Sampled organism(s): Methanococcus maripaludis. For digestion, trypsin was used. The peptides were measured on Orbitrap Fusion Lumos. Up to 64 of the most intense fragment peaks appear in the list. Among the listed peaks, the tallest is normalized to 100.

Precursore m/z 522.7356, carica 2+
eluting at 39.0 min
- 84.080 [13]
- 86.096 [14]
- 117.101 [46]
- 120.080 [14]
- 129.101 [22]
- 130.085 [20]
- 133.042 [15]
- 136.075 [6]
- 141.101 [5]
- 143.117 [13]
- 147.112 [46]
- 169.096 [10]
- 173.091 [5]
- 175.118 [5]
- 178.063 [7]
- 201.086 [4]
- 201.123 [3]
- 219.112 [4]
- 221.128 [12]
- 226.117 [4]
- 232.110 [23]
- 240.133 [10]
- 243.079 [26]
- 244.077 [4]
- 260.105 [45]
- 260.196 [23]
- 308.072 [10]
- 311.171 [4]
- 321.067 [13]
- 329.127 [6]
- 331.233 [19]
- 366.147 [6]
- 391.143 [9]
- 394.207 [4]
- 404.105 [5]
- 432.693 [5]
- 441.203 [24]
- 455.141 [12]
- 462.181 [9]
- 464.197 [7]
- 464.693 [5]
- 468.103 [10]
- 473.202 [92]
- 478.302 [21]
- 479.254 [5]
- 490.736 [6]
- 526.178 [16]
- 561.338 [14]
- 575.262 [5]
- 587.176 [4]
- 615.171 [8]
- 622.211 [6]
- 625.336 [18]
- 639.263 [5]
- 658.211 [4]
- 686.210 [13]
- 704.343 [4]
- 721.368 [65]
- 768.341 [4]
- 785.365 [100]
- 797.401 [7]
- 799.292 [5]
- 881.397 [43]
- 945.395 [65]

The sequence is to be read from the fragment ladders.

The precursor's neutral mass is 1043.457 Da, given m/z 522.7356 and charge 2+.

y series, read from the C-terminus, starting from water plus a proton (19.018):
y1 147.112: +128.094 = K
y2 260.196: +113.084 = L/I
y3 331.233: +71.037 = A
y4 478.302: +147.069 = F
y5 625.336: +147.034 = M(+15.99)
y6 785.365: +160.029 = C(+57.02)
y7 945.395: +160.030 = C(+57.02)
Step from the final y ion to the whole peptide (MH+): 99.07 = V

With a calculated mass of 1043.460 Da, VC[Carbamidomethyl]C[Carbamidomethyl]M[Oxidation]FALK is the matched peptide. These steps cannot tell L from I.

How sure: confident, 99%
Labelled peaks:
84.080  imm K-NH3
86.096  imm L/I
120.080  imm F
129.101  y1-H2O
130.085  y1-NH3
133.042  imm C(cam)
147.112  y1
219.112  int. FA
232.110  a2
260.105  b2
260.196  y2
308.072  int. C[Carbamidomethyl]M[Oxidation]
321.067  int. C[Carbamidomethyl]C[Carbamidomethyl]
331.233  y3
366.147  int. M[Oxidation]FA
441.203  y7-CH4SO(2+)
455.141  int. C[Carbamidomethyl]M[Oxidation]F
464.693  y7-NH3(2+)
468.103  int. C[Carbamidomethyl]C[Carbamidomethyl]M[Oxidation]
473.202  y7(2+)
478.302  y4
490.736  precursor-CH4SO(2+)
526.178  int. C[Carbamidomethyl]M[Oxidation]FA
561.338  y5-CH4SO
615.171  int. C[Carbamidomethyl]C[Carbamidomethyl]M[Oxidation]F
625.336  y5
721.368  y6-CH4SO
768.341  y6-NH3
785.365  y6
881.397  y7-CH4SO
945.395  y7